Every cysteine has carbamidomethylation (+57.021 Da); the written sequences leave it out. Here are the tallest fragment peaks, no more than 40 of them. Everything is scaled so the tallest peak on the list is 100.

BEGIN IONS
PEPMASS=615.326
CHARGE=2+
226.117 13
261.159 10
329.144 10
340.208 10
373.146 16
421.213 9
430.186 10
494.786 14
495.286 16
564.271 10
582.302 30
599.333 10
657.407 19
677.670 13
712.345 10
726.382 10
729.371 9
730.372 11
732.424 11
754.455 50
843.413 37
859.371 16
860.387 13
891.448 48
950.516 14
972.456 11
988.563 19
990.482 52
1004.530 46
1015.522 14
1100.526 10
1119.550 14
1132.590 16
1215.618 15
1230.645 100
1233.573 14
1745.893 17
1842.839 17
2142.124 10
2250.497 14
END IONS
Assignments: 891.448 (y7), 1004.530 (y8 +I), 1132.590 (y9 +Q), 226.117 (b2 +PQ)
Call: PQICGTVLWR
Reliability: 0.75
Other candidates: other - 0.25
Neutral mass: 1228.637 Da

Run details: Sample source (organism): Mus musculus. Sample conditions: treatment: proximity-dependent biotinylation of Lima1 interactors; extract: anti-biotin antibody enrichment of biotinylated peptides. The proteins had been digested by trypsin. Spectrometer: timsTOF Pro. Note that fragments of known charge are reported as if singly charged.